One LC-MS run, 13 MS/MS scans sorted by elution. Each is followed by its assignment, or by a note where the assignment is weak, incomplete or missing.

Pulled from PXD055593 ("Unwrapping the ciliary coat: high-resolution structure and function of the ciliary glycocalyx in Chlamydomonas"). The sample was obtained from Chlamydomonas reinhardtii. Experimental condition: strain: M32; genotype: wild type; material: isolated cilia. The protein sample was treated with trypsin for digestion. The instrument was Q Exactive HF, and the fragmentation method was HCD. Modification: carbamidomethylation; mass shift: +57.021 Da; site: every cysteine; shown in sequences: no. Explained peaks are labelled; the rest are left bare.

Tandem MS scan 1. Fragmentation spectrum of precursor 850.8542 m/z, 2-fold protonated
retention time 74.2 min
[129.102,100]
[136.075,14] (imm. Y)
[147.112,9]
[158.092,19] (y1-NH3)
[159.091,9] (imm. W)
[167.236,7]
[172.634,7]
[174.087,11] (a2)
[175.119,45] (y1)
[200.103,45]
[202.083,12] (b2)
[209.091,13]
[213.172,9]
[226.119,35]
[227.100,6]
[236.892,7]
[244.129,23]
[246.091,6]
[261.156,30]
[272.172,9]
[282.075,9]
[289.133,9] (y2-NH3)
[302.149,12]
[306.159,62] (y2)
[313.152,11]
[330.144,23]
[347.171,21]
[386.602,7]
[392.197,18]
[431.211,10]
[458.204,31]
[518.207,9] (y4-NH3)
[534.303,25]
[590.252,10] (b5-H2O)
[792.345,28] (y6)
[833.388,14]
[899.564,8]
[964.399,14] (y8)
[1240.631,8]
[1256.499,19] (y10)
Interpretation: NSDKYEGDWANDMR - probable
Matched intensity: 34%; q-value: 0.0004; Order taken from the database: N1-S2, D3-K4, Y5-E6, G7-D8, W9-D12

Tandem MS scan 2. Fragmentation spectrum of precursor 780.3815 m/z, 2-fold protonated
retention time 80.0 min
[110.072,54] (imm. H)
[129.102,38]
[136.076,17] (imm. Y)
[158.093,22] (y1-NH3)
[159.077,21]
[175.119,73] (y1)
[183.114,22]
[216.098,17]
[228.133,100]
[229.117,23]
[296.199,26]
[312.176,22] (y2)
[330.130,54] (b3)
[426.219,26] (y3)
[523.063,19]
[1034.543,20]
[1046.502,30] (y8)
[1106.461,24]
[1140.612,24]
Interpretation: VDDAITLYQDNHR - probable
Matched intensity: 47%; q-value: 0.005; Order taken from the database: V1-D3, A4-I5, T6-D10

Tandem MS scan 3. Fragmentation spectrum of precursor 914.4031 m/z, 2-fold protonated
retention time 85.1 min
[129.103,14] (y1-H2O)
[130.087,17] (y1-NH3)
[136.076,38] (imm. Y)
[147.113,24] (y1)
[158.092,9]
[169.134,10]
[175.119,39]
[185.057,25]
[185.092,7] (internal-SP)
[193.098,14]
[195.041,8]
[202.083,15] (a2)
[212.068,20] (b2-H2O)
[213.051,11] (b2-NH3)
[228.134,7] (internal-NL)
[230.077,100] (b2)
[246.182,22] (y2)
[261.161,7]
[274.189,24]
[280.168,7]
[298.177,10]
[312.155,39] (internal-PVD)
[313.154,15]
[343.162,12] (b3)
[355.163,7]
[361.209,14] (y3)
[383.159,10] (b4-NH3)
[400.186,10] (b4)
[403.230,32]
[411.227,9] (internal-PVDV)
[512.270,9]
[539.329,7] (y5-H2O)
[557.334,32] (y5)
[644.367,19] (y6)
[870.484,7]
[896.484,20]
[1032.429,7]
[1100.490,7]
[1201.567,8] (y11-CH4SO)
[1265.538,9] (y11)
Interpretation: DNLGYTDEEM(+15.99)SPVDVK - confident
Matched intensity: 63%; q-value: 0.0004; Order taken from the database: D1-N2, T6-M10, P12-V13

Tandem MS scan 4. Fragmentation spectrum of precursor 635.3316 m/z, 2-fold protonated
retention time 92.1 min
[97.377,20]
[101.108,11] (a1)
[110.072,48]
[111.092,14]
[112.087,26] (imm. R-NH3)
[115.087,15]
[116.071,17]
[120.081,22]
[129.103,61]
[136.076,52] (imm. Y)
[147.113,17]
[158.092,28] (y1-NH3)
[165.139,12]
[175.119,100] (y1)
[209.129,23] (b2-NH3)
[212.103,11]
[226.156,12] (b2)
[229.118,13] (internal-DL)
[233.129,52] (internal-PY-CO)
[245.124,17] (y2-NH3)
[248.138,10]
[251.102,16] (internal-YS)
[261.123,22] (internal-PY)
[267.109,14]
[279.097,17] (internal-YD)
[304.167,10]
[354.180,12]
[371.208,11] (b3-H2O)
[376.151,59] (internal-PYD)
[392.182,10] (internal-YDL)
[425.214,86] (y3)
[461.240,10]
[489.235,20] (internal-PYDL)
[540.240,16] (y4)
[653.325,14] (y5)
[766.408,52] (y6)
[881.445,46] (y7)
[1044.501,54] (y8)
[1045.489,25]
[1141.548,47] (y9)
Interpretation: KPYDLLDYSR - confident
Matched intensity: 72%; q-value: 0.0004; Order taken from the database: Y8-S9

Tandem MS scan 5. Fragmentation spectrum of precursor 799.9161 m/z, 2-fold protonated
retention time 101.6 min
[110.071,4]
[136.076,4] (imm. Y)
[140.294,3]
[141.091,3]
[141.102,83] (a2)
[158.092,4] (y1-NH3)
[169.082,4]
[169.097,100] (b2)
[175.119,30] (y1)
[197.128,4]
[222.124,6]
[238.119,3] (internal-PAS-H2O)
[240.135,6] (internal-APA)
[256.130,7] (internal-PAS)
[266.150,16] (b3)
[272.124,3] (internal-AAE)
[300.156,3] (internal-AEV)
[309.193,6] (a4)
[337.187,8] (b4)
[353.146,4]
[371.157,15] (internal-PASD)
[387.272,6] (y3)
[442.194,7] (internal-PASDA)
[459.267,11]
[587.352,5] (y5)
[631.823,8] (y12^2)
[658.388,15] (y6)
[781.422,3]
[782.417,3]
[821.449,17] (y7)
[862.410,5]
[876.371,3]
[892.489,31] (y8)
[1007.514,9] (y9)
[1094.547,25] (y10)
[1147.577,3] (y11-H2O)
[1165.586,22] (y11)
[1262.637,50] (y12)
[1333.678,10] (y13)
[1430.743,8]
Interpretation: PAPAPASDAYAAEVIR - probable
Matched intensity: 89%; Order taken from the database: P1-A2, A12-E13, V14-I15

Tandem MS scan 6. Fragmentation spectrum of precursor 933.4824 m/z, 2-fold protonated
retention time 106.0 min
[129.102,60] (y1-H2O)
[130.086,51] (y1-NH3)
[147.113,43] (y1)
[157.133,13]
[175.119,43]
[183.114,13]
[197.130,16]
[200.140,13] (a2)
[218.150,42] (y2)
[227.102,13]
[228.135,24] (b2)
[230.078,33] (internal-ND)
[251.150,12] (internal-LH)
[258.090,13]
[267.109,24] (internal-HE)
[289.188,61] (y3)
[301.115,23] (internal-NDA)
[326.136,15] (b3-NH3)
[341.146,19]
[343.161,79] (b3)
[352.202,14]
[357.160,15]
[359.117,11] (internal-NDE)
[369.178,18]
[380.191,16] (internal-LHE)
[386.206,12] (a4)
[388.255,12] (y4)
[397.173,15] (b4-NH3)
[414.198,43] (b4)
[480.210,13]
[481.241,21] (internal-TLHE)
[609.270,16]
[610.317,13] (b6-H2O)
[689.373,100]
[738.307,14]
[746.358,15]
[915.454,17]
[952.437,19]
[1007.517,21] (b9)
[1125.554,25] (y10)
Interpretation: LNDAITLHEINDEVAAK - confident
Matched intensity: 64%; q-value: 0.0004; Order taken from the database: L1-N2, I5-L7, H8-E9, I10-E13

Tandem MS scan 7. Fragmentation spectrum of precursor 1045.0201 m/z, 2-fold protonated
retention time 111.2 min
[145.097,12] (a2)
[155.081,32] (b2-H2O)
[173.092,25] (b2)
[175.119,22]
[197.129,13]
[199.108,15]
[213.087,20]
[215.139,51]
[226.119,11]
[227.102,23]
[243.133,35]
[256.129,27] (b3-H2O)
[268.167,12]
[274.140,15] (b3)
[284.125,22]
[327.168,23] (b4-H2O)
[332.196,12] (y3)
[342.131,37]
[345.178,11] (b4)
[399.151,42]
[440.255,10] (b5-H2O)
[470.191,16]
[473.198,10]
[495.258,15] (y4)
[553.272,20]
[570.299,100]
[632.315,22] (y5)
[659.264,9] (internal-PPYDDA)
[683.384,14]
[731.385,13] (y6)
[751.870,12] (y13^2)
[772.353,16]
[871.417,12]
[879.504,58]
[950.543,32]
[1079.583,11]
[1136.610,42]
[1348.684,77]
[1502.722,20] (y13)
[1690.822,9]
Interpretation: TATALEPPYDDAIVHYGQK - probable
Matched intensity: 26%; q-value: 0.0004; Order taken from the database: T1-A2, L5-E6, P7-I13, G17-K19

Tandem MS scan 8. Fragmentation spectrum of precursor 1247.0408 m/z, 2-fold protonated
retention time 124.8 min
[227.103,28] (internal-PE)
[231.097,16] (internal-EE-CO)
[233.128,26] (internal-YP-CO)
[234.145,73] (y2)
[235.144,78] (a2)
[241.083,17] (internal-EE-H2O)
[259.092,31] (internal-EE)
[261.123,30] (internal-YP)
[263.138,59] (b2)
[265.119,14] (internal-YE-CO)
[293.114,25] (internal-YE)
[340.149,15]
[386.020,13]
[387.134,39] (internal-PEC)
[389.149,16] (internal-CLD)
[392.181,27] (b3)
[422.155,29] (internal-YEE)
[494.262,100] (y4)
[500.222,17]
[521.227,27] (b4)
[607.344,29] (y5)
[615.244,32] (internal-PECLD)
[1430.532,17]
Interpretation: VYEEVDGDSDYPECLDLPYSK - probable
Matched intensity: 92%; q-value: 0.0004; Order taken from the database: V1-Y2, V5-D16, P18-Y19, S20-K21

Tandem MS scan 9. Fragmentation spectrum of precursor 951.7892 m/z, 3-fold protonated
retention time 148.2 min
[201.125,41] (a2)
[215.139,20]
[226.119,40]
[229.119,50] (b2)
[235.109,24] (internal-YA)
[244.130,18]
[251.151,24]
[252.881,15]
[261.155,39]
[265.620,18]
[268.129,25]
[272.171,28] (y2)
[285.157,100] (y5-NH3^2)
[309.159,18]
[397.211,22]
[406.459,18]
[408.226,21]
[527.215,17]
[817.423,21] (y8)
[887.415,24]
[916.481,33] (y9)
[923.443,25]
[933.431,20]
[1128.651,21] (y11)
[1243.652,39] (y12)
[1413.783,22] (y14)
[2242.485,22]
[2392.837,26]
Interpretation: VEDGEFEENEVYAVDIVVSSGEGKPR - probable
Matched intensity: 48%; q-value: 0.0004; Order taken from the database: V1-E2, D3-Y12, A13-V14, I16-V17, S19-K24, P25-R26

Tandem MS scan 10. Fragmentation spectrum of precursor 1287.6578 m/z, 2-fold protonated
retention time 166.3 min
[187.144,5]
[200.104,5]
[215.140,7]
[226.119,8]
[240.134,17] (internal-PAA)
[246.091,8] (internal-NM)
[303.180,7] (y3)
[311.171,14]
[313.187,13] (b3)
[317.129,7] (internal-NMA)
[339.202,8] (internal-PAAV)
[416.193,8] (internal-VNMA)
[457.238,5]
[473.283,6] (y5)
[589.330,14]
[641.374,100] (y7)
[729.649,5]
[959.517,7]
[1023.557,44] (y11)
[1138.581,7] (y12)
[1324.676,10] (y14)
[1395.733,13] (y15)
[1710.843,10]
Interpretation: VVNMAMEQYLASVDPVADPAAVAGR - probable
Matched intensity: 76%; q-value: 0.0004; Order taken from the database: V1-N3, M4-L10, S12-V13, P15-D18, P19-A20, A21-V22, A23-R25

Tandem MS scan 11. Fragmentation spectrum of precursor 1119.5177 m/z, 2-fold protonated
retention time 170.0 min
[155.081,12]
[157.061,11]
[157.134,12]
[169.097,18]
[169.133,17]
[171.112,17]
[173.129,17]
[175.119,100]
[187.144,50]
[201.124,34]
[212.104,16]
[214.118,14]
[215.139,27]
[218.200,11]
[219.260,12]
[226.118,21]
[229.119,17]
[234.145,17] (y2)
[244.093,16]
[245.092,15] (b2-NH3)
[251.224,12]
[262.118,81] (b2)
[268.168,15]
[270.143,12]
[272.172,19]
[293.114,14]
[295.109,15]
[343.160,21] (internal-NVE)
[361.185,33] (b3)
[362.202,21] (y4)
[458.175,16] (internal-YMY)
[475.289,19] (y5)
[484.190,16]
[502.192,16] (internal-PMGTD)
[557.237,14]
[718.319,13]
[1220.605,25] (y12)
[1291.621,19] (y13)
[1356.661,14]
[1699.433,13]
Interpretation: FNVEYMYAPMGTDMLLGASK - probable
Matched intensity: 33%; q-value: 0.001; Order taken from the database: F1-N2, E4-Y7, P9-L15, G17-A18, S19-K20

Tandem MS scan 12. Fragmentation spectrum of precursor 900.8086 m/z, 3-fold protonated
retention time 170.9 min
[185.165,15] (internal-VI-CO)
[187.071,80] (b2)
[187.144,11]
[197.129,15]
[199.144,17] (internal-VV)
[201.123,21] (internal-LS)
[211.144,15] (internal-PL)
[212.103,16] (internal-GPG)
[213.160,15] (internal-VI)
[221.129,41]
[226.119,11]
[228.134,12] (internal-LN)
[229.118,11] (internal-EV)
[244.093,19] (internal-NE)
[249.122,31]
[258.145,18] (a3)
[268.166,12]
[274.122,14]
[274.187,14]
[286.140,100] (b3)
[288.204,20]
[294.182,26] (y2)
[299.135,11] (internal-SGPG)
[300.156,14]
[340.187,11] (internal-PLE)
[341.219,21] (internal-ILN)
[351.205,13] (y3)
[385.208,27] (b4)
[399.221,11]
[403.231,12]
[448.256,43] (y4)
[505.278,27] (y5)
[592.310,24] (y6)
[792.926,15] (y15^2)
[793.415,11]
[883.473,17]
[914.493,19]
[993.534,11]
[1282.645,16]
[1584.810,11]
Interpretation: GEVVILNEFDPDRTPLEALSGPGFK - probable
Matched intensity: 66%; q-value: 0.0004; Order taken from the database: G1-E2, I5-D10, P11-L19, F24-K25

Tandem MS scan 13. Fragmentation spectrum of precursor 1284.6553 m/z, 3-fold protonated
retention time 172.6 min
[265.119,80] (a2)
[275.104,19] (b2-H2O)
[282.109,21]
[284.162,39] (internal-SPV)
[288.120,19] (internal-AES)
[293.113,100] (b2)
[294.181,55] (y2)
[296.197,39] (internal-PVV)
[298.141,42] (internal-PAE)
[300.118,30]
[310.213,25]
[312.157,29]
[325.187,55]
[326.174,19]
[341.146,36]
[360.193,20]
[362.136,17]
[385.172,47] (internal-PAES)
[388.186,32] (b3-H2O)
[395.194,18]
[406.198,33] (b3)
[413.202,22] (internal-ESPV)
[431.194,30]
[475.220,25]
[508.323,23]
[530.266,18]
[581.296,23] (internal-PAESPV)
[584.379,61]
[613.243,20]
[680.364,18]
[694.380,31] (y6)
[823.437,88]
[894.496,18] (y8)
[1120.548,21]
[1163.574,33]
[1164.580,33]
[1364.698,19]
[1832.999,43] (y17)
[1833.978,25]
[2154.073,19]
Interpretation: EYIETSLPAESPVVYGM(+15.99)HPNAELSLLTSLGETLFK - possible